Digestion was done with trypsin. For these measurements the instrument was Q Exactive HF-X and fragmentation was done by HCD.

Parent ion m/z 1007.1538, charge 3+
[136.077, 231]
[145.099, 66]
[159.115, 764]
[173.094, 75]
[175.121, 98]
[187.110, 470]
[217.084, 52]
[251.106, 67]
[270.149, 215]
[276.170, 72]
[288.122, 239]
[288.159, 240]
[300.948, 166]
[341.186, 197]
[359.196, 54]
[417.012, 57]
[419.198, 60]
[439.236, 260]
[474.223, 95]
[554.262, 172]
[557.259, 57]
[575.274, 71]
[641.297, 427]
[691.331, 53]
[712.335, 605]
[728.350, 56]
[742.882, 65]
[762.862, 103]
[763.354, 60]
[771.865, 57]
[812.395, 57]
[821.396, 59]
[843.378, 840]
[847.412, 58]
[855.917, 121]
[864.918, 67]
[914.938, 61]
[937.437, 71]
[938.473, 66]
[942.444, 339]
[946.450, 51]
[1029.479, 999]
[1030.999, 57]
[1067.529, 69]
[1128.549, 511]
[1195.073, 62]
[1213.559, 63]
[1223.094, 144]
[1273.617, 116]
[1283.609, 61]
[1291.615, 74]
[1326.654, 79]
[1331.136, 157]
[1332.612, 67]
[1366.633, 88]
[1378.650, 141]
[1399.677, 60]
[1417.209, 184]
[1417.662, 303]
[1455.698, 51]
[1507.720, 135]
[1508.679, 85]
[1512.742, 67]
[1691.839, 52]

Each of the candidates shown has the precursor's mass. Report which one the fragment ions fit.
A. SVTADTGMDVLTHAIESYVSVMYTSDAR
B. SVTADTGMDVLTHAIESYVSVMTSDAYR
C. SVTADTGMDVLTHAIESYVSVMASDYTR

Option C. Matches among the b and y ions: 23 for A, 23 for B and 27 for C.

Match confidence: 99%
Peak identities: {"y(1) +R": 175.121, "y(2) +T": 276.170, "y(3) +Y": 439.236, "y(4) +D": 554.262, "y(5) +S": 641.297, "y(6) +A": 712.335, "y(7) +M": 843.378, "y(8) +V": 942.444, "y(9) +S": 1029.479, "y(10) +V": 1128.549, "y(11) +Y": 1291.615, "y(12) +S": 1378.650, "y(16)(2+)": 914.938, "y(22)(2+)": 1223.094, "y(23)(2+) +T": 1273.617, "y(24)(2+) +D": 1331.136, "y(25)(2+) +A": 1366.633, "b(2) +SV": 187.110, "b(3) +T": 288.159, "b(4) +A": 359.196, "b(5) +D": 474.223, "b(6) +T": 575.274, "b(14)": 1399.677, "b(15) +I": 1512.742, "b(16)(2+) +E": 821.396, "b(17)(2+) +S": 864.918, "b(18)(2+) +Y": 946.450, "b(3)-18": 270.149, "b(4)-18": 341.186, "b(6)-18": 557.259, "b(14)-18(2+)": 691.331, "b(16)-18(2+)": 812.395, "b(17)-18(2+)": 855.917, "b(18)-18(2+)": 937.437, "a(2)": 159.115, "internal TA-28": 145.099, "internal TA": 173.094, "internal DT": 217.084, "internal SY": 251.106, "internal TAD": 288.122, "immonium Y": 136.077}